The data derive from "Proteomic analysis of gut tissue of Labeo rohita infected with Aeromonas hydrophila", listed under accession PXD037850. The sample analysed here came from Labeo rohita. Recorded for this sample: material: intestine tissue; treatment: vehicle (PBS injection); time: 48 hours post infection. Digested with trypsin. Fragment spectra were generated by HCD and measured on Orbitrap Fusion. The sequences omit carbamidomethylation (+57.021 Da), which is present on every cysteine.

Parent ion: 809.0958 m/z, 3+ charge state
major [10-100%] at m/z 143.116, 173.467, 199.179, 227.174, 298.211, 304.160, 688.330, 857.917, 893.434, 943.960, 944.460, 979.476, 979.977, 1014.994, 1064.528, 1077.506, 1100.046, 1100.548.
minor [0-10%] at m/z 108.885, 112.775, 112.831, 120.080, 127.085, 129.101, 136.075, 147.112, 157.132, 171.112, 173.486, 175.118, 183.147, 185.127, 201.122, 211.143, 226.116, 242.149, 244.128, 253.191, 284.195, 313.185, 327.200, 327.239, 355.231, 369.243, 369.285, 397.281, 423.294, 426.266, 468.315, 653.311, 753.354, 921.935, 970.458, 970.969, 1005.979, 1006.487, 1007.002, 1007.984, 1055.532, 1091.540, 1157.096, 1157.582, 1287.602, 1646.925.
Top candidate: LLAVAATAPLEAPNREEVFEER
Match probability: 90%
Calculated monoisotopic mass: 2424.2649 Da
Precursor mass error: +0.3 ppm
Matched intensity: 86%
Bonds covered: 10 of 21
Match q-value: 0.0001
Protein's organism: Labeo rohita
Measured neutral mass: 2424.266 Da
Labelled peaks:
- 120.08: imm. F
- 143.12: internal AV-CO
- 157.13: internal LA-CO
- 171.11: internal AV
- 175.12: y1
- 183.15: internal PL-CO
- 185.13: internal LA
- 199.18: a2
- 211.14: internal PL
- 226.12: internal AAT-H2O
- 227.17: b2
- 242.15: internal AVA
- 244.13: internal AAT
- 284.20: internal LAV
- 298.21: b3
- 304.16: y2
- 313.19: internal AVAA
- 355.23: internal LAVA
- 369.29: a4
- 397.28: b4
- 468.32: b5
- 688.33: y11++
- 857.92: y14++
- 893.43: y15++
- 943.96: y16++
- 944.46: y16++ isotope
- 970.97: y17-NH3++
- 979.48: y17++
- 979.98: y17++ isotope
- 1006.49: y18-NH3++
- 1014.99: y18++
- 1055.53: y19-H2O++
- 1064.53: y19++
- 1091.54: y20-NH3++
- 1100.05: y20++
- 1100.55: y20++ isotope